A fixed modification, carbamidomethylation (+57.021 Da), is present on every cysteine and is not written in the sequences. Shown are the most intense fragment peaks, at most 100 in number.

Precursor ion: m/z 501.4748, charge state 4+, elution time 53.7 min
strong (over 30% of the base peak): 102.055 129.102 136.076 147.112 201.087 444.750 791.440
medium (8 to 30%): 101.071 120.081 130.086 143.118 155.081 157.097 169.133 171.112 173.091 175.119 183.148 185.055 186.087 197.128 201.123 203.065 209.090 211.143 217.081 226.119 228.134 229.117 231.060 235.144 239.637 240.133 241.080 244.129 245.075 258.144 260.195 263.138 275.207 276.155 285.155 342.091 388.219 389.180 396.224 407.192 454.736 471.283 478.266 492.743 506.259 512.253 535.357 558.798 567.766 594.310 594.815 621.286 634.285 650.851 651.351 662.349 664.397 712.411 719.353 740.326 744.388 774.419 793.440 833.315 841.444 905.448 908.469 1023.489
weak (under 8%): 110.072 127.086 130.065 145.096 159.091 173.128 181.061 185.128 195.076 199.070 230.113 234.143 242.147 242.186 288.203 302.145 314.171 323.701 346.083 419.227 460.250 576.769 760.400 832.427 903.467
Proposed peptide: DKYVDDDEDDEEFLKK
Confidence in the match: 99%
Formula: C86H127N19O36 | Calculated monoisotopic mass: 2001.8691 Da | Mass error: +0.5 ppm | Explained intensity: 39% | Bond coverage: 13 of 15 | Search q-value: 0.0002 | Observed mass: 2001.870 Da | Order not fixed by the main ion series: D1-K2, F13-L14
Ion assignments: {"y1+": 147.112, "y2+": 275.207, "y4+": 535.357, "y5+": 664.397, "y6+": 793.440, "y7+": 908.469, "y7++": 454.736, "y8+": 1023.489, "y8++": 512.253, "y9++": 576.769, "y10++": 634.285, "b2+": 244.129, "b3+": 407.192, "b4+": 506.259, "b5+": 621.286, "y1-H2O+": 129.102, "y1-NH3+": 130.086, "y5-H2O++": 323.701, "y6-H2O++": 388.219, "y9-H2O++": 567.766, "b2-H2O+": 226.119, "b3-H2O+": 389.180, "b5-H2O++": 302.145, "a4+": 478.266, "Imm-E": 102.055, "Imm-F": 120.081, "Imm-Y": 136.076}

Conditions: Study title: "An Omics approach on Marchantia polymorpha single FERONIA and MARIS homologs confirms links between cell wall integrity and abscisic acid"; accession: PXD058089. Sample source (organism): Marchantia polymorpha. The sample: run type: fraction series; material: thallus with rhizoids; pooled conditions: Tak-1, Tak-2, Mpfer-1, Mpmri-1; extract: strong cation exchange fractionation; fraction: SCX fraction 6. Cleavage enzyme: trypsin. Mass spectrometer: Q Exactive Plus. Fragmentation method: HCD.